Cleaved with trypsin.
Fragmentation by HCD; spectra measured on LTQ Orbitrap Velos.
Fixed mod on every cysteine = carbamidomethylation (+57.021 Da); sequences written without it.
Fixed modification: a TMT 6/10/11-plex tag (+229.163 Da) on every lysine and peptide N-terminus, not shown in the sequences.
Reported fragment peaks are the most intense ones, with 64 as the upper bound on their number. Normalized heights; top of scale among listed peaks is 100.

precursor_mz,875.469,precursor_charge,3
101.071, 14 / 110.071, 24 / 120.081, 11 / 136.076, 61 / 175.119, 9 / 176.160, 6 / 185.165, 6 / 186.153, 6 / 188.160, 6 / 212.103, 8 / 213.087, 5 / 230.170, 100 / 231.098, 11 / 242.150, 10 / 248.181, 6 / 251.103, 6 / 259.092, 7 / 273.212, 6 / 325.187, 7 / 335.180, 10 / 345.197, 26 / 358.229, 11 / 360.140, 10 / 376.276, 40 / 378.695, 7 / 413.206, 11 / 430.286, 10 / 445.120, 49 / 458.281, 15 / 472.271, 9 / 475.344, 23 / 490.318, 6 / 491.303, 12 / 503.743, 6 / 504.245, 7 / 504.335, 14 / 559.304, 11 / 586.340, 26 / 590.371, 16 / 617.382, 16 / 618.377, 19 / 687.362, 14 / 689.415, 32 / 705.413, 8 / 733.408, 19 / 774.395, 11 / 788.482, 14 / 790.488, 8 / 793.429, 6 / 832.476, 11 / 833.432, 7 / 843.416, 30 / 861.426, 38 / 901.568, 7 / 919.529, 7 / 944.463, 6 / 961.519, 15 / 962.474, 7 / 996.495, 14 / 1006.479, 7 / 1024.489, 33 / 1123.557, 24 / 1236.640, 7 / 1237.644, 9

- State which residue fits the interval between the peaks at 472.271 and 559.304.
  It works out to 87.033, which fits serine (S) (residue mass 87.032).

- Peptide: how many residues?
  The peptide has 20 residues.

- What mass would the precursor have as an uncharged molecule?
  From (m/z − 1.00728) × 3 we get 2623.385 Da.

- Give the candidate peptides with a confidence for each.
  QGGSQSSYVLQTEELVANKQ (prob. 99%)

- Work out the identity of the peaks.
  {"Q immonium": 101.071, "Y immonium": 136.076, "whole tag": 230.170, "b1": 358.229, "int TEE": 360.140, "b3": 472.271, "y2": 504.335, "b4": 559.304, "y3": 618.377, "b5": 687.362, "y4": 689.415, "b6": 774.395, "y5": 788.482, "a7": 833.432, "b7-H2O": 843.416, "b7": 861.426, "y6": 901.568, "a8": 996.495, "b8-H2O": 1006.479, "b8": 1024.489, "b9": 1123.557, "b10": 1236.640, "b10 isotope": 1237.644}

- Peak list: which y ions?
  y2, y3, y4, y5 and y6.

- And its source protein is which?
  Semenogelin-1 (SEMG1, P04279), residues 187 to 206.

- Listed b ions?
  b1, b3, b4, b5, b6, b7, b8, b9 and b10.